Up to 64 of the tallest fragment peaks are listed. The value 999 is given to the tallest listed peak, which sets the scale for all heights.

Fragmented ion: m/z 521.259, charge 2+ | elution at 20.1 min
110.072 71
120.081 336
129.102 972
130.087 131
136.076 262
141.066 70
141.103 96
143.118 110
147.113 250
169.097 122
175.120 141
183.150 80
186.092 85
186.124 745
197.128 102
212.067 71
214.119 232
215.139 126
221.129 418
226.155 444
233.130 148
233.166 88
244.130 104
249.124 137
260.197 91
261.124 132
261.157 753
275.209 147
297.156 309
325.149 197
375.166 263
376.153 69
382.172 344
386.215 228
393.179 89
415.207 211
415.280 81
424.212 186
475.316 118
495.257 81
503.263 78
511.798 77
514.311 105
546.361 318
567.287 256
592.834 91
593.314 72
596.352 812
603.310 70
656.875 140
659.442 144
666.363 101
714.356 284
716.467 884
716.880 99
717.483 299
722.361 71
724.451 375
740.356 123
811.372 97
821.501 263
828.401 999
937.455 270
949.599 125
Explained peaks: {"y1 +R": 175.120, "y4 +YQT": 567.287, "y5 +F": 714.356, "y6 +N": 828.401, "b2 +NV": 214.119, "y3-H2O": 386.215, "y6-NH3": 811.372, "a2": 186.124, "internal-YQT-H2O": 375.166, "internal-YQT": 393.179, "immonium F": 120.081, "immonium Y": 136.076}
Proposed sequence: NVNFYQTR
Confidence: very strong
Lower-ranked matches: -
Monoisotopic mass: 1040.5039 Da | Intensity explained: 27% | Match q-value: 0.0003 | Protein: GCN5-related N-acetyltransferase (Celly_1212, F0RG74)

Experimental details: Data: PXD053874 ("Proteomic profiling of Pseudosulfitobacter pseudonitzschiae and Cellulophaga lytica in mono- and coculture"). Organisms in this study: Cellulophaga lytica and Pseudosulfitobacter pseudonitzschiae. Sample conditions: material: cells from agar colonies; medium: RMAR agar (1.2% agar). Proteolytic enzyme: trypsin. Instrument: Orbitrap Exploris 480 (fragmentation by HCD).